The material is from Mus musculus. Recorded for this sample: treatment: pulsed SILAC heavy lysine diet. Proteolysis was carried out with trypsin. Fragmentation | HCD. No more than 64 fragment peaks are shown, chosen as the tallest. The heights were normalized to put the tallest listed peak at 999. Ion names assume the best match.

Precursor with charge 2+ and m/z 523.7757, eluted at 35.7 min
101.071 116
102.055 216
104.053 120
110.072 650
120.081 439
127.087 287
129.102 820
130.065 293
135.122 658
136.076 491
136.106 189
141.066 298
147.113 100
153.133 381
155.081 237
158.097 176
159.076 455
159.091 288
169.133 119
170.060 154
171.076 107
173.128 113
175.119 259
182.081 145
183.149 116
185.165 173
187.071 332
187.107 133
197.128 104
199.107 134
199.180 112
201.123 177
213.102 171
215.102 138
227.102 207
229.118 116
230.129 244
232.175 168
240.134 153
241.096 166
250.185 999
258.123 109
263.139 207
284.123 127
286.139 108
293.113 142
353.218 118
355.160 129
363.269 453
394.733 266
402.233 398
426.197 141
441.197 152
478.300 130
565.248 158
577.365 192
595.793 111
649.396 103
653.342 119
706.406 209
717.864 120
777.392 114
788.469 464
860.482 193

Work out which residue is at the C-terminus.
Lysine (K).

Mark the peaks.
E immonium = 102.055 | y(1)-H2O = 135.122 | y(1)-NH3 = 136.106 | y(1) = 153.133 | a(2) = 159.076 | b(2) = 187.071 | y(2)-H2O = 232.175 | y(2) = 250.185 | EGP internal = 284.123 | y(3) = 363.269 | y(7)(2+) = 402.233 | PEVD internal = 441.197 | y(4) = 478.300 | y(5) = 577.365 | y(6) = 706.406 | y(8) = 860.482

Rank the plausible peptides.
GEGPEVDIPK[+6.0201]
How sure: 99%
Next best: none found

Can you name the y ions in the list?
y1, y2, y3, y4, y5, y6, y7 and y8.

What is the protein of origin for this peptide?
AHNAK nucleoprotein (Ahnak, E9Q616), residues 1520 to 1529.